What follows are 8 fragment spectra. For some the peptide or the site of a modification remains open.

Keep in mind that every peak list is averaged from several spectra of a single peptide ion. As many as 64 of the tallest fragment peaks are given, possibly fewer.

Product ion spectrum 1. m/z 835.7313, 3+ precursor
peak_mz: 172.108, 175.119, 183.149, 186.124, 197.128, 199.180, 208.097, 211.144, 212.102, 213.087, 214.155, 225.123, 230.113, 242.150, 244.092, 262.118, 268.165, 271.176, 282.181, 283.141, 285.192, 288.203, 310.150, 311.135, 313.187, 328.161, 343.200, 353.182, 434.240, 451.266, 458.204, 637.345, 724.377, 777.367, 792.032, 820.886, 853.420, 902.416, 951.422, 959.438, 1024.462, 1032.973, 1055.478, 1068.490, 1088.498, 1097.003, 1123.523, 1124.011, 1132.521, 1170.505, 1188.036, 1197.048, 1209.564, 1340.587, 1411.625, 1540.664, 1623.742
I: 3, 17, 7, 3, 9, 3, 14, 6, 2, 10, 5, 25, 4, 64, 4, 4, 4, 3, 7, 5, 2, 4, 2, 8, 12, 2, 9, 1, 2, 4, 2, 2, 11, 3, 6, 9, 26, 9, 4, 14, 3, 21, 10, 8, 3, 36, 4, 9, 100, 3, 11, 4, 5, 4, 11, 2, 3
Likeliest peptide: LQAGAFNYSLNRDSDESWYLR - 0.99
Mods: none; Matched intensity: 77%; Cleavages seen: 16 of 20; Source protein: Antigen 43 (flu, P39180)
Matched peaks: y(1) at 175.119, a(2) at 214.155, b(2)-NH3 at 225.123, b(2) at 242.150, internal FN at 262.118, y(2)-NH3 at 271.176, a(3) at 285.192, y(2) at 288.203, b(3) at 313.187, internal QAGA at 328.161, b(4)-NH3 at 353.182, y(3)-NH3 at 434.240, y(3) at 451.266, y(4) at 637.345, y(5) at 724.377, y(12)++ at 777.367, y(13)++ at 820.886, y(6) at 853.420, y(14)++ at 902.416, y(7)-NH3 at 951.422, y(15)++ at 959.438, y(16)-NH3++ at 1024.462, y(16)++ at 1032.973, y(8) at 1055.478, y(17)++ at 1068.490, y(18)-NH3++ at 1088.498, y(18)++ at 1097.003, y(19)-H2O++ at 1123.523, y(19)-NH3++ at 1124.011, y(19)++ at 1132.521, y(9) at 1170.505, y(20)-NH3++ at 1188.036, y(13)-NH3 at 1623.742

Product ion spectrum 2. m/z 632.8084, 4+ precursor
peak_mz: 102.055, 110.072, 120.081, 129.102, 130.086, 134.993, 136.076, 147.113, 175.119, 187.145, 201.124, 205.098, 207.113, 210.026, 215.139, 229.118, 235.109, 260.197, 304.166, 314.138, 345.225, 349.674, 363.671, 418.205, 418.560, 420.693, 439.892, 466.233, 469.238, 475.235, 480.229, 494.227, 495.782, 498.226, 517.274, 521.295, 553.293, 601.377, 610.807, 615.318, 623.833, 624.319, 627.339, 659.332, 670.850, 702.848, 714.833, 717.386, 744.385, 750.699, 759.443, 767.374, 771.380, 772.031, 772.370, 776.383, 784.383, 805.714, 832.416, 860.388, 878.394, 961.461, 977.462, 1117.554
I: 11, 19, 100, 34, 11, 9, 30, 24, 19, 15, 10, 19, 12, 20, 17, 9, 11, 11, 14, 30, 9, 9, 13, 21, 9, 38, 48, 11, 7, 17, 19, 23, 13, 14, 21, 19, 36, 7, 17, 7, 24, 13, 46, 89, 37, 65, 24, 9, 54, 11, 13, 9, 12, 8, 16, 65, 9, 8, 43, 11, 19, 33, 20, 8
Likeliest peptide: LTM(+15.99)EKGDSVFSPDDRIGQLTM(+15.99)R - 0.90
Mods: oxidation on M3 and oxidation on M21; Matched intensity: 55%; Cleavages seen: 10 of 21; Source protein: Argininosuccinate synthase (argG, P0A6E4)
Matched peaks: E immonium at 102.055, F immonium at 120.081, y(1) at 175.119, a(2) at 187.145, internal FS-CO at 207.113, b(2) at 215.139, internal FS at 235.109, y(11)+++ at 439.892, b(9)-H2O++ at 480.229, y(8)++ at 495.782, y(9)-CH4SO++ at 521.295, y(9)++ at 553.293, y(10)++ at 610.807, y(11)-CH4SO++ at 627.339, y(11)++ at 659.332, y(12)-CH4SO++ at 670.850, y(12)++ at 702.848, y(13)-CH4SO++ at 744.385, y(13)-H2O++ at 767.374, y(20)+++ at 772.031, y(20)+++ isotope at 772.370, y(13)++ at 776.383, y(21)+++ at 805.714, b(8)-H2O at 860.388, b(8) at 878.394, b(9) at 977.462

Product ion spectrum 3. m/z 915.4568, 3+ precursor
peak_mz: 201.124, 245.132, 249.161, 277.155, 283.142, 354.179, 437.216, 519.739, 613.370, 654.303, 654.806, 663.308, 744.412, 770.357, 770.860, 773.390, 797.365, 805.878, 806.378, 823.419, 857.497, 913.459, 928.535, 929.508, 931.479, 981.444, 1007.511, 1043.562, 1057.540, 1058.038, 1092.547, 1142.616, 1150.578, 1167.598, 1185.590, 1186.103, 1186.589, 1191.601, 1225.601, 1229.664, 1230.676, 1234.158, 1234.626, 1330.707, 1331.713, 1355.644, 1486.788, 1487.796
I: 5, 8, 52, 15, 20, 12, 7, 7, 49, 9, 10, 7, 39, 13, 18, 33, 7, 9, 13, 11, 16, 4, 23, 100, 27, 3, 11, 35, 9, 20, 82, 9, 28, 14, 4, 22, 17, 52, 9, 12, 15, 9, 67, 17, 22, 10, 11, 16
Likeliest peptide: LYPANATTN(+0.98)SSHGVTSVDAIMPVLER - 0.85; else LYPAN(+0.98)ATTNSSHGVTSVDAIMPVLER - 0.15
Mods: deamidation on N9; Matched intensity: 56%; Cleavages seen: 14 of 25
Matched peaks (first sequence): internal VT at 201.124, internal IM at 245.132, a(2) at 249.161, b(2) at 277.155, internal PAN at 283.142, internal PANA at 354.179, y(5) at 613.370, y(6) at 744.412, y(24)+++ at 823.419, y(7) at 857.497, y(8) at 928.535, y(19)++ at 1007.511, y(9) at 1043.562, y(20)++ at 1058.038, y(10) at 1142.616, y(22)++ at 1150.578, y(23)++ at 1186.103, y(23)++ isotope at 1186.589, y(24)-H2O++ at 1225.601, y(11) at 1229.664, y(11) isotope at 1230.676, y(24)++ at 1234.626, y(12) at 1330.707, y(12) isotope at 1331.713, y(14) at 1486.788, y(14) isotope at 1487.796

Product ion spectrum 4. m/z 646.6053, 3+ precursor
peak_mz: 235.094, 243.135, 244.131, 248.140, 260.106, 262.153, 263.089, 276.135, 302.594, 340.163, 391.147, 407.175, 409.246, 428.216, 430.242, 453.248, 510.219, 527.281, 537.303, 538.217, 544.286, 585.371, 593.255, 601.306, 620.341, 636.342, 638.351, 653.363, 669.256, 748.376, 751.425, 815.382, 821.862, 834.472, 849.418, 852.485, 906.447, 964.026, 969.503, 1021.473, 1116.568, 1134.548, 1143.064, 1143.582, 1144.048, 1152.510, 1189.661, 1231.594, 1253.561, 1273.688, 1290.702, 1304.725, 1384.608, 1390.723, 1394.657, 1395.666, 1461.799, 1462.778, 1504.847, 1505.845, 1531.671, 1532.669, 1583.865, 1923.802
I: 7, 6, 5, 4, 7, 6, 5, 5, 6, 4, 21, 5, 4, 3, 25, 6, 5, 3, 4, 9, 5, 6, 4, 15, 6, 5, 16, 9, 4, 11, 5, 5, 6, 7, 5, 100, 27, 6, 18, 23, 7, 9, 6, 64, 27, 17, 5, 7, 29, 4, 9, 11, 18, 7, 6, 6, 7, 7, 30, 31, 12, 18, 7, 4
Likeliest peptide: MMQFM(+15.99)TMDGTFGNPASR - 0.95
Mods: oxidation on M5; Matched intensity: 29%; Cleavages seen: 13 of 16; Source protein: Cysteine desulfurase IscS (iscS, P0A6B7)
Matched peaks: a(2) at 235.094, y(2) at 262.153, b(2) at 263.089, internal GNPA at 340.163, b(3) at 391.147, internal MQF at 407.175, y(4) at 430.242, a(4) at 510.219, b(4) at 538.217, y(5) at 544.286, y(6) at 601.306, y(7) at 748.376, y(8) at 849.418, y(9) at 906.447, y(10) at 1021.473, y(11) at 1152.510, y(12) at 1253.561

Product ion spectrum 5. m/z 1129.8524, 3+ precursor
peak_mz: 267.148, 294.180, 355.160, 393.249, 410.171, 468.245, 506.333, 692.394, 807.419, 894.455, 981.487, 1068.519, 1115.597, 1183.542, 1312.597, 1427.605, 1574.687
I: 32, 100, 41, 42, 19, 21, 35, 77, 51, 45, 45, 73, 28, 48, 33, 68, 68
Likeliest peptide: LTKPEQLTGFN(+0.98)SEGYFFDEDSSSN(+0.98)GELVFK - 0.90
Mods: deamidation on N11 and deamidation on N24; Matched intensity: 96%; Cleavages seen: 13 of 29; Source protein: DNA-binding and peroxide stress resistance protein YaaA (yaaA, P0A8I3)
Matched peaks: y(2) at 294.180, internal PEQ at 355.160, y(3) at 393.249, internal FFD at 410.171, internal PEQL at 468.245, y(4) at 506.333, y(6) at 692.394, y(7) at 807.419, y(8) at 894.455, y(9) at 981.487, y(10) at 1068.519, b(10) at 1115.597, y(11) at 1183.542, y(12) at 1312.597, y(13) at 1427.605, y(14) at 1574.687

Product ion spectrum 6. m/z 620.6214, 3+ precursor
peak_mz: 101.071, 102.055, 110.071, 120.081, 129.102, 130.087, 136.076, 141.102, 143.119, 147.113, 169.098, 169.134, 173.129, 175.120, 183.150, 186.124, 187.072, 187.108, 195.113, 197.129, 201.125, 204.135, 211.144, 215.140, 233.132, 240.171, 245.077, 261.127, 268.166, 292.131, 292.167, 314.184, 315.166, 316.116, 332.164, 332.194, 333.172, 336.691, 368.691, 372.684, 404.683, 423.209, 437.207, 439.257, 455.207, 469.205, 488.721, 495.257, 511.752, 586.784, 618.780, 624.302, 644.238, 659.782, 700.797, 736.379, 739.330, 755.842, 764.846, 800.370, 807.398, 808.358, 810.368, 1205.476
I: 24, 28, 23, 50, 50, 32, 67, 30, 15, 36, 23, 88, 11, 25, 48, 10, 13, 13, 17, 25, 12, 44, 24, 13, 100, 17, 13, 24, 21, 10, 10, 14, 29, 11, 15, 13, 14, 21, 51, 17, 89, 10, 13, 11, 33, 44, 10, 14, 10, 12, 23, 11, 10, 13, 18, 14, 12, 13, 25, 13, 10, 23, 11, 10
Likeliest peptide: M(+15.99)IAPILDEIADEYQGK + a potassium ion in place of a proton (+37.956 Da) (site open) - 0.99
Source protein: Thioredoxin 1 (trxA, P0AA25)
Matched peaks: Q immonium at 101.071, E immonium at 102.055, y(1)-H2O at 129.102, y(1)-NH3 at 130.087, Y immonium at 136.076, y(1) at 147.113, y(2)-H2O at 186.124, y(2)-NH3 at 187.108, b(2)-CH4SO at 197.129, y(2) at 204.135, a(2) at 233.132, b(2) at 261.127, b(3)-CH4SO at 268.166, y(3)-H2O at 314.184, y(3)-NH3 at 315.166, internal ADE at 316.116, b(3) at 332.164, y(3) at 332.194, y(4) at 495.257, y(5) at 624.302, y(11)++ at 659.782, y(6) at 739.330, y(13)-H2O++ at 755.842, y(13)++ at 764.846, y(14)++ at 800.370, b(7) at 808.358, y(7) at 810.368, y(10) at 1205.476

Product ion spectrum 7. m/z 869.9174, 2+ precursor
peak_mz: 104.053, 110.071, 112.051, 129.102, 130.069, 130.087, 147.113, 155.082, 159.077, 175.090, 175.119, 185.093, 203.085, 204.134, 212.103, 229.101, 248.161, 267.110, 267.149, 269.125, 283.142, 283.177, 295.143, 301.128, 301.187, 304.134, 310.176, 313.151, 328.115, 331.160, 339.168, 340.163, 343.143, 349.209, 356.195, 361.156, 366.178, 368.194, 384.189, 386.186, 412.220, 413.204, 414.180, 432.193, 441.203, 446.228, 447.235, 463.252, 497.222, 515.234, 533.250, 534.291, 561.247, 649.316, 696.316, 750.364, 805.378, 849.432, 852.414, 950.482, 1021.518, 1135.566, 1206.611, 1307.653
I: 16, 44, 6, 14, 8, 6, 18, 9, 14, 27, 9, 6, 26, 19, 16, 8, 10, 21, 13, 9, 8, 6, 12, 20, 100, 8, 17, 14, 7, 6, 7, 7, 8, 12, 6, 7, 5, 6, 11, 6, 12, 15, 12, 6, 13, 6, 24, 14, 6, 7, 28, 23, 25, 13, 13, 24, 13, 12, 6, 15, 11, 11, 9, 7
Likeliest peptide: MATGATANATVTDANTTK - 0.99
Mods: none; Matched intensity: 37%; Cleavages seen: 16 of 17; Source protein: Flagellin (fliC, P04949)
Matched peaks: M immonium at 104.053, y(1)-H2O at 129.102, y(1)-NH3 at 130.087, y(1) at 147.113, a(2) at 175.090, b(2) at 203.085, y(2) at 248.161, b(3) at 304.134, internal TGAT at 331.160, b(4)-H2O at 343.143, y(3) at 349.209, b(4) at 361.156, b(5)-H2O at 414.180, b(5) at 432.193, y(4)-NH3 at 446.228, y(4) at 463.252, b(6)-H2O at 515.234, y(5) at 534.291, y(6) at 649.316, y(7) at 750.364, y(8) at 849.432, y(9) at 950.482, y(10) at 1021.518, y(11) at 1135.566, y(12) at 1206.611, y(13) at 1307.653

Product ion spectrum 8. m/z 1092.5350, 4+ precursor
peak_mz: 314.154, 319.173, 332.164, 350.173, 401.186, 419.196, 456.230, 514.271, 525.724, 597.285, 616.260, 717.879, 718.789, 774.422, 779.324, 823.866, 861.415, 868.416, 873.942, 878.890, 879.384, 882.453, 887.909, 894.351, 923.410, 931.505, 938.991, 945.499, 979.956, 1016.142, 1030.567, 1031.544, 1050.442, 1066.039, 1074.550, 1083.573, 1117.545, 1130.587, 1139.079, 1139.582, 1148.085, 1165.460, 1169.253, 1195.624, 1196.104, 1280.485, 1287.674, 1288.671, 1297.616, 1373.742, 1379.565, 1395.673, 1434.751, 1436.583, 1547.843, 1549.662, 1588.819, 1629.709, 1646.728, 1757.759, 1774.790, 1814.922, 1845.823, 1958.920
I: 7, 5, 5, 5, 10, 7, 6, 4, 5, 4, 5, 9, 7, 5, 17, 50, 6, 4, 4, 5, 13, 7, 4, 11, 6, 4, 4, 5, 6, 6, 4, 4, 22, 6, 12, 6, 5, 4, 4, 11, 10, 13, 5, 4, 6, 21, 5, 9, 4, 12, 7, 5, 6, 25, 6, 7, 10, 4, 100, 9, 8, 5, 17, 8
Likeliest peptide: LSMSLNNTPLQGAHINVVSGN(+0.98)FIIAQPLGVDDGVDYC(+57.02)HSGR - 0.75; else LSMSLNNTPLQGAHIN(+0.98)VVSGNFIIAQPLGVDDGVDYC(+57.02)HSGR - 0.20
Source protein: Amino-acid acetyltransferase (argA, P0A6C5)
Matched peaks (first sequence): b(3)-H2O at 314.154, y(3) at 319.173, b(3) at 332.164, b(4)-H2O at 401.186, b(4) at 419.196, y(4) at 456.230, b(5)-H2O at 514.271, y(9)++ at 525.724, internal PLGVDD at 597.285, y(5) at 616.260, y(13)++ at 718.789, y(6) at 779.324, y(15)++ at 823.866, b(8) at 861.415, y(16)-H2O++ at 878.890, y(16)-NH3++ at 879.384, y(16)++ at 887.909, y(7) at 894.351, y(17)++ at 923.410, b(18)++ at 945.499, y(18)++ at 979.956, y(9) at 1050.442, b(21)-H2O++ at 1066.039, b(22)-H2O++ at 1139.582, y(10) at 1165.460, b(23)-H2O++ at 1196.104, y(11) at 1280.485, b(25)-NH3++ at 1288.671, y(12) at 1379.565, y(26)++ at 1395.673, y(13) at 1436.583, y(14) at 1549.662, y(15)-NH3 at 1629.709, y(15) at 1646.728, y(16)-NH3 at 1757.759, y(16) at 1774.790, y(17) at 1845.823, y(18) at 1958.920

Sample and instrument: Species: Escherichia coli. Fragmentation method: HCD.